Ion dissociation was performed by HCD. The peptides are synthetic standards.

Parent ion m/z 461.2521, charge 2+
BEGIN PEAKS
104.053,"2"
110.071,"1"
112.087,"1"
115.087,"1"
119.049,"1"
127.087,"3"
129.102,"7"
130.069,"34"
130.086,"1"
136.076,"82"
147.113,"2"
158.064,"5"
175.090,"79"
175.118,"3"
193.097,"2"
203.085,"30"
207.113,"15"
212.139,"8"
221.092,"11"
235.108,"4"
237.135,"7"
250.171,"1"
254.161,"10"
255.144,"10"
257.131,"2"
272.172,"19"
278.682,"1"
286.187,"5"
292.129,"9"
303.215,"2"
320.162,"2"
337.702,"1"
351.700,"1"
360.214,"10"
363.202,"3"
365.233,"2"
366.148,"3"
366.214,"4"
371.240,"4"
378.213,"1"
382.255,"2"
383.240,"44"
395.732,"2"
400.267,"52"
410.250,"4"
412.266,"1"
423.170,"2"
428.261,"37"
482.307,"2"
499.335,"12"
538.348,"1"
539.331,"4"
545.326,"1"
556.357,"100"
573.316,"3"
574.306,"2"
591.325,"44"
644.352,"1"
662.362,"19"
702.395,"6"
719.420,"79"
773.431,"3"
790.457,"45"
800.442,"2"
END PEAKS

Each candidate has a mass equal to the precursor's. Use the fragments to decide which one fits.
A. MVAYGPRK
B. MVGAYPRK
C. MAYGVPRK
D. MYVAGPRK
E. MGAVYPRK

C
Matched b and y ions per candidate: 5 for A, 5 for B, 14 for C, 5 for D and 5 for E.

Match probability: 99%
Interpreted peaks: 147.113: y1 | 303.215: y2 | 400.267: y3 | 499.335: y4 | 250.171: y4^2+ | 556.357: y5 | 278.682: y5^2+ | 719.420: y6 | 360.214: y6^2+ | 790.457: y7 | 395.732: y7^2+ | 203.085: b2 | 366.148: b3 | 423.170: b4 | 129.102: y1-H2O | 130.086: y1-NH3 | 286.187: y2-NH3 | 382.255: y3-H2O | 383.240: y3-NH3 | 482.307: y4-NH3 | 539.331: y5-NH3 | 702.395: y6-NH3 | 351.700: y6-NH3^2+ | 773.431: y7-NH3 | 175.090: a2 | 193.097: int. YG-CO | 207.113: int. AY-CO | 221.092: int. YG | 235.108: int. AY | 254.161: int. PR | 292.129: int. AYG | 320.162: int. YGV | 410.250: int. GVPR | 104.053: immonium M | 112.087: immonium R-NH3 | 136.076: immonium Y